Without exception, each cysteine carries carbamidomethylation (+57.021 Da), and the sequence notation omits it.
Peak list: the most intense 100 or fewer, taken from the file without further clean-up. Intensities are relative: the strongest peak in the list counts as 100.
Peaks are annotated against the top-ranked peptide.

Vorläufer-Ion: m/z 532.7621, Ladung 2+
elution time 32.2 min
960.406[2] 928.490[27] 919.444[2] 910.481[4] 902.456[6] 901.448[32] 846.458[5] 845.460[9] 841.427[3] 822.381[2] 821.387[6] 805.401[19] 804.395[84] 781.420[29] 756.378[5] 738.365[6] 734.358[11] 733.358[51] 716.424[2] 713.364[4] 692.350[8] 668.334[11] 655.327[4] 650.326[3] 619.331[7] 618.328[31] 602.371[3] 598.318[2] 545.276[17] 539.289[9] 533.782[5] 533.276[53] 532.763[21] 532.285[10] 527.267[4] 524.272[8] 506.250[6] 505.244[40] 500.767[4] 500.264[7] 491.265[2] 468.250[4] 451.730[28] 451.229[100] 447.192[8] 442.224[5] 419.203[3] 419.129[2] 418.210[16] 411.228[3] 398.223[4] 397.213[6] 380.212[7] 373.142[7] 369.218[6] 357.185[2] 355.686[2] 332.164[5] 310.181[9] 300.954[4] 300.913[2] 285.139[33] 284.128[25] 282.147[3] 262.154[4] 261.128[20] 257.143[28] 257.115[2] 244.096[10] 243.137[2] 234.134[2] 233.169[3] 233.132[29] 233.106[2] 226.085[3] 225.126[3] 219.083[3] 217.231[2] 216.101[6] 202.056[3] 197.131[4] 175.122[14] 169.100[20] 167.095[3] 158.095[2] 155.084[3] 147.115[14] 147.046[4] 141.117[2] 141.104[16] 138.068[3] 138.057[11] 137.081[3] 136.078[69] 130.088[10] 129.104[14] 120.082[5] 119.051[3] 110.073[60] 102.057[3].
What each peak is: immonium E (102.06), immonium Y (136.08), immonium Y M+1 (137.08), internal-PA-CO (141.10), y1-NH3 (158.10), internal-PA (169.10), y1 (175.12), internal-GGE-H2O (226.09), a2 (233.13), a2 M+1 (234.13), internal-GGE (244.10), b2 (261.13), internal-PAD (284.13), b3 (332.16), internal-PADL (397.21), y4 (418.21), y9-H2O 2+ (442.22), b4 (447.19), y9 2+ (451.23), y9 2+ M+1 (451.73), y5 (505.24), y5 M+1 (506.25), precursor 2+ (532.76), y6 (618.33), y6 M+1 (619.33), y7 (733.36), y7 M+1 (734.36), y8 (804.40), y8 M+1 (805.40), y9 (901.45), y9 M+1 (902.46)
Peptide: YPADLSGGER
Certainty: very strong, 99%
Mods: none
Molecular formula: C45H69N13O17
Monoisotopic mass: 1063.4934 Da
Precursor mass error: +15.2 ppm
Neutral mass: 1063.510 Da
Likely interfering peptide: HFIEAGTYK, charge 2, m/z 533.28; its peaks: y1 (147.12), b2 (285.14), y2 (310.18), b3 (398.22), y3 (411.23), y4 (468.25), b4 (527.27), y5 (539.29), b6 (655.33), y6 (668.33), b7 (756.38), y7 (781.42), b8 (919.44), y8 (928.49)

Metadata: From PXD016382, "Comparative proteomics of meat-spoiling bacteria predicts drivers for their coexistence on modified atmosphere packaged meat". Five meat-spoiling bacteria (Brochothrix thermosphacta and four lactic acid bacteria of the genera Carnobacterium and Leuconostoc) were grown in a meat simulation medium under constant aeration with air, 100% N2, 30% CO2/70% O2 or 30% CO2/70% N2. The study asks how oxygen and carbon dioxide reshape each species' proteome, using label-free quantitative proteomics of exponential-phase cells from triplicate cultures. Sample conditions: material: bacterial cells; medium: meat simulation medium; time: exponential growth phase. Protease: trypsin. The measurements used Q Exactive HF-X as the mass spectrometer and HCD for fragmentation.